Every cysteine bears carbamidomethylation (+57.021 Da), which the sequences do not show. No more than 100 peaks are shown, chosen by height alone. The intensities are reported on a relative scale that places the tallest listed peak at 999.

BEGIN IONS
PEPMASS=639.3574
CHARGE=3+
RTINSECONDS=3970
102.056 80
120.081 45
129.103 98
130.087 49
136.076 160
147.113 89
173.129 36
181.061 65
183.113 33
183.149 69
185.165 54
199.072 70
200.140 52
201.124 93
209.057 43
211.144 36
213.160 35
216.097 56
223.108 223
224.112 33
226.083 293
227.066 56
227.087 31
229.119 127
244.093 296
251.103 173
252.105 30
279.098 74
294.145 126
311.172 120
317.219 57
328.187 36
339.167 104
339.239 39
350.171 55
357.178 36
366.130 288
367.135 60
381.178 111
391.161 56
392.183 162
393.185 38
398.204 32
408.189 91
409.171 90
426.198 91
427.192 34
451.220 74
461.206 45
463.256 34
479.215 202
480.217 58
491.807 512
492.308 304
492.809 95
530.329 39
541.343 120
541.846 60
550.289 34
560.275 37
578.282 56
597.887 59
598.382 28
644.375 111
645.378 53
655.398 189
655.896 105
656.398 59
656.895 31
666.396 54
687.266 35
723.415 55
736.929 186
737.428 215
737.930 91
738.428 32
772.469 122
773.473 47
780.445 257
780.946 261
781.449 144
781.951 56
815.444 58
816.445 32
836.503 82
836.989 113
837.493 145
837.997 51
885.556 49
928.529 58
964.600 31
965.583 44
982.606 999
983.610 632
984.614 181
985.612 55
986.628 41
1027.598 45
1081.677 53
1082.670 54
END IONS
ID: ENLSYDLVPLKNGGVGIK (confidence 99%)
Modified residues: none
Formula: C86H142N22O27
Calculated monoisotopic mass: 1915.0415 Da
Precursor mass error: +4.6 ppm
Explained intensity: 83%
Organism: Homo sapiens
Explained peaks: 147.113 = y1+ +K, 317.219 = y3+ +GI, 530.329 = y6+ +GGV, 644.375 = y7+ +N, 772.469 = y8+ +K, 885.556 = y9+ +L, 982.606 = y10+ +P, 491.807 = y10++, 1081.677 = y11+ +V, 541.343 = y11++, 597.887 = y12++ +L, 655.398 = y13++ +D, 736.929 = y14++ +Y, 780.445 = y15++ +S, 836.989 = y16++ +L, 244.093 = b2+ +EN, 357.178 = b3+ +L, 129.103 = y1-H2O+, 130.087 = y1-NH3+, 965.583 = y10-NH3+, 226.083 = b2-H2O+, 227.066 = b2-NH3+, 339.167 = b3-H2O+, 426.198 = b4-H2O+, 102.056 = a1+, 216.097 = a2+, 173.129 = int. LS-CO, 183.113 = int. LS-H2O, 183.149 = int. PL-CO, 185.165 = int. LV-CO, 201.124 = int. LS, 211.144 = int. PL, 213.160 = int. LV, 223.108 = int. SY-CO, 229.119 = int. DL, 251.103 = int. SY, 279.098 = int. YD, 328.187 = int. DLV, 339.239 = int. PLK, 366.130 = int. SYD, 392.183 = int. YDL, 479.215 = int. LSYD, 136.076 = immonium Y, 224.112 = int. SY-CO iso1, 227.087 = b2-H2O+ iso1, 252.105 = int. SY iso1, 367.135 = int. SYD iso1, 393.185 = int. YDL iso1, 480.217 = int. LSYD iso1, 492.308 = y10++ iso1, 492.809 = y10++ iso2, 541.846 = y11++ iso1, 645.378 = y7+ iso1, 655.896 = y13++ iso1, 656.398 = y13++ iso2, 656.895 = y13++ iso3, 737.428 = y14++ iso1, 737.930 = y14++ iso2, 738.428 = y14++ iso3, 773.473 = y8+ iso1, 780.946 = y15++ iso1, 781.449 = y15++ iso2, 781.951 = y15++ iso3, 837.493 = y16++ iso1, 837.997 = y16++ iso2, 983.610 = y10+ iso1, 984.614 = y10+ iso2, 985.612 = y10+ iso3

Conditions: This sample is of Homo sapiens origin. Experimental condition: extract: whole proteome; method: triplex SILAC (light/medium/heavy), basic reversed-phase fractionation, Q Exactive; silac mix: light DMSO, medium lenalidomide 1 uM, heavy lenalidomide 10 uM; fraction: 12. enzyme=trypsin. Which fragmentation method? HCD.